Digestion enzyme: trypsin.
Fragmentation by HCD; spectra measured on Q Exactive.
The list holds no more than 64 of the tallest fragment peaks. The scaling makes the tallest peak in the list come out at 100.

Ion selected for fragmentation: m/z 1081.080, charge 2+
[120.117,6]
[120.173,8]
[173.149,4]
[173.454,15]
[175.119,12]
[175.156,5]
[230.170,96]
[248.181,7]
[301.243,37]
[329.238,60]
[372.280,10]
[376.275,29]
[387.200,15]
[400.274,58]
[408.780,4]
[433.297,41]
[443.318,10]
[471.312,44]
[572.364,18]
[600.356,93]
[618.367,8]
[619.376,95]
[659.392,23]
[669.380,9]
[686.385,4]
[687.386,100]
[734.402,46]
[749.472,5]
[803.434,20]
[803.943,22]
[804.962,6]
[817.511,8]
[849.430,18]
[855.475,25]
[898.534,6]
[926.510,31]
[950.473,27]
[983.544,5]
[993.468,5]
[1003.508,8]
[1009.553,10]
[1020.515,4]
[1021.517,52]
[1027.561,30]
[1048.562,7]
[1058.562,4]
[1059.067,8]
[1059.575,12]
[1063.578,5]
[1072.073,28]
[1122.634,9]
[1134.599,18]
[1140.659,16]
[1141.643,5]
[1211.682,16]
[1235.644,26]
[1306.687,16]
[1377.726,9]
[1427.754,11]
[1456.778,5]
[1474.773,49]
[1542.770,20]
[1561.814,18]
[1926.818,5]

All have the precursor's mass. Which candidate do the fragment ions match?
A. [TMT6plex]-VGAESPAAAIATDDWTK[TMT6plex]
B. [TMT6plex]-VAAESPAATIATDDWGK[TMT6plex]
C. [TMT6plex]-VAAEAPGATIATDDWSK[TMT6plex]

[TMT6plex]-VAAESPAATIATDDWGK[TMT6plex], option B.

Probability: 0.99
Annotated peaks: 230.170 [cleaved tag], 301.243 [a1], 329.238 [b1], 372.280 [a2], 376.275 [y1], 400.274 [b2], 433.297 [y2], 443.318 [a3], 471.312 [b3], 572.364 [a4], 600.356 [b4], 619.376 [y3], 659.392 [a5], 669.380 [b5-H2O], 687.386 [b5], 734.402 [y4], 849.430 [y5], 855.475 [b7], 926.510 [b8], 950.473 [y6], 1003.508 [y7-H2O], 1009.553 [b9-H2O], 1021.517 [y7], 1027.561 [b9], 1072.073 [precursor-H2O^2+], 1122.634 [b10-H2O], 1134.599 [y8], 1211.682 [b11], 1235.644 [y9], 1306.687 [y10], 1377.726 [y11], 1427.754 [b13], 1474.773 [y12], 1542.770 [b14], 1561.814 [y13]